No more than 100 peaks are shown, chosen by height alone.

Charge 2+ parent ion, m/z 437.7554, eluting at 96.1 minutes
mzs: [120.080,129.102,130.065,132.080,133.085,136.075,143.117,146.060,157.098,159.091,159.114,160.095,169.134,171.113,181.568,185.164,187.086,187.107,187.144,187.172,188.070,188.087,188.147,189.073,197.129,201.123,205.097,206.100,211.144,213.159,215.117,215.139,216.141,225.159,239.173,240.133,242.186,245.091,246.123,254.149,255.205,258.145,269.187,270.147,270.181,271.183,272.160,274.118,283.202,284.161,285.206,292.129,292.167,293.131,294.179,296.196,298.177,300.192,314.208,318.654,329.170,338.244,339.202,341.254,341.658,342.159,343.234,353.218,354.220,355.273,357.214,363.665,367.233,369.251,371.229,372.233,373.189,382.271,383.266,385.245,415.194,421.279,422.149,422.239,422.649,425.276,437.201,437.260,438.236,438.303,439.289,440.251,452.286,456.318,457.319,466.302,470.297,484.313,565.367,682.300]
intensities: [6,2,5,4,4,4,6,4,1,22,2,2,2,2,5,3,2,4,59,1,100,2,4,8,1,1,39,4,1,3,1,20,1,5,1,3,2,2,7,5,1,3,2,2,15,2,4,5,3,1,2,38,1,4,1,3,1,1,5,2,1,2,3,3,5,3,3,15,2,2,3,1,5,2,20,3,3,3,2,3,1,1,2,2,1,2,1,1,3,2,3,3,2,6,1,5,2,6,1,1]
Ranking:
1. TLVGIVSW (0.99)
PTMs: none; Molecular formula: C42H67N9O11; Precursor mass error: +0.3 ppm; Matched intensity: 55%; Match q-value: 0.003; Order not fixed by the main ion series: T1-L2
Annotation:
* 129.102 = int. VG-CO
* 143.117 = int. GI-CO
* 157.098 = int. VG
* 159.091 = immonium W
* 159.114 = int. VS-CO
* 160.095 = immonium W 13C
* 171.113 = int. GI
* 185.164 = int. LV-CO
* 187.086 = y1-H2O
* 187.107 = int. VS
* 187.144 = a2
* 197.129 = b2-H2O
* 205.097 = y1
* 206.100 = y1 13C
* 213.159 = int. LV
* 215.139 = b2
* 216.141 = b2 13C
* 270.181 = int. LVG
* 271.183 = int. LVG 13C
* 274.118 = y2-H2O
* 292.129 = y2
* 293.131 = y2 13C
* 296.196 = b3-H2O
* 300.192 = int. IVS
* 314.208 = b3
* 343.234 = a4
* 353.218 = b4-H2O
* 354.220 = b4-H2O 13C
* 357.214 = int. GIVS
* 369.251 = int. VGIV
* 371.229 = b4
* 372.233 = b4 13C
* 373.189 = y3-H2O
* 383.266 = int. LVGI
* 456.318 = a5
* 457.319 = a5 13C
* 466.302 = b5-H2O
* 484.313 = b5
* 565.367 = b6-H2O

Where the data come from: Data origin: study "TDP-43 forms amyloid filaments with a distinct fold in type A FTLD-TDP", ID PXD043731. organism=Homo sapiens. For digestion, chymotrypsin was used. Precursors were fragmented using HCD; instrument: Orbitrap Eclipse.